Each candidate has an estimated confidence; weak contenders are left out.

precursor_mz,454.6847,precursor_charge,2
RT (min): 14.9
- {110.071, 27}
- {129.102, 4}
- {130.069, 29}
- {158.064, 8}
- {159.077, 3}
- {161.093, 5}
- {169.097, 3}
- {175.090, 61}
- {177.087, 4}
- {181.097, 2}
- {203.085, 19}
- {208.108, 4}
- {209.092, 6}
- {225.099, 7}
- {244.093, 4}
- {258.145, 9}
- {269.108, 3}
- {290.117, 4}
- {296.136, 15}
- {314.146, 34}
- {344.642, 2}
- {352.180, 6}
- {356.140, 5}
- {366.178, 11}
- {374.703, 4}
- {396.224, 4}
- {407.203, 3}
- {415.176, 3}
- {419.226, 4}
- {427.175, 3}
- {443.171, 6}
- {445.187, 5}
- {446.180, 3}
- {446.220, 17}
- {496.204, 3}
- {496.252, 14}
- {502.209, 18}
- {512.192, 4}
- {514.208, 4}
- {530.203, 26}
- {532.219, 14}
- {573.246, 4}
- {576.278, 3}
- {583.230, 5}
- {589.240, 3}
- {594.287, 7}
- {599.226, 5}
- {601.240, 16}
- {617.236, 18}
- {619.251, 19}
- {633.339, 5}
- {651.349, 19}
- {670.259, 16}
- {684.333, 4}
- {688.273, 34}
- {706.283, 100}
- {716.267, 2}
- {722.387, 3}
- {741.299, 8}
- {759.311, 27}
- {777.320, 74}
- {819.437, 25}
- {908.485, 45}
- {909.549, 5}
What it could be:
* MASSSMHSA [99%]
Mods: none
Precursor error: +2.3 ppm
Bonds covered: 7 of 8
Measured neutral mass: 907.355 Da
Stretches of unproven order: S8-A9
Peak identities: immonium H (110.071), y_2-H2O+ (159.077), a_2+ (175.090), y_2+ (177.087), b_2+ (203.085), int(HS) (225.099), int(MH) (269.108), b_3+ (290.117), y_3-H2O+ (296.136), y_3+ (314.146), y_7-H2O++ (344.642), int(SMH) (356.140), y_4-H2O+ (427.175), int(SSMH) (443.171), y_4+ (445.187), y_5-H2O+ (514.208), y_5+ (532.219), y_6-H2O+ (601.240), y_6+ (619.251), y_7-H2O+ (688.273), y_7+ (706.283), y_8-H2O+ (759.311), y_8+ (777.320)

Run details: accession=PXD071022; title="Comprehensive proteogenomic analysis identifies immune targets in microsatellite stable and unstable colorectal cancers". The specimen is from Homo sapiens. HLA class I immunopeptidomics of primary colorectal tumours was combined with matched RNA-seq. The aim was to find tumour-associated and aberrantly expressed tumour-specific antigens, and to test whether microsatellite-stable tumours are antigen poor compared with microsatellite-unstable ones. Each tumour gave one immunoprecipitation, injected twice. Conditions of this sample: material: primary tumor tissue (colon); clinical group: colorectal adenocarcinoma; extract: HLA class I peptides (W6/32 immunoprecipitation). No protease step here; the peptides were measured undigested. Note that the instrument was Orbitrap Ascend.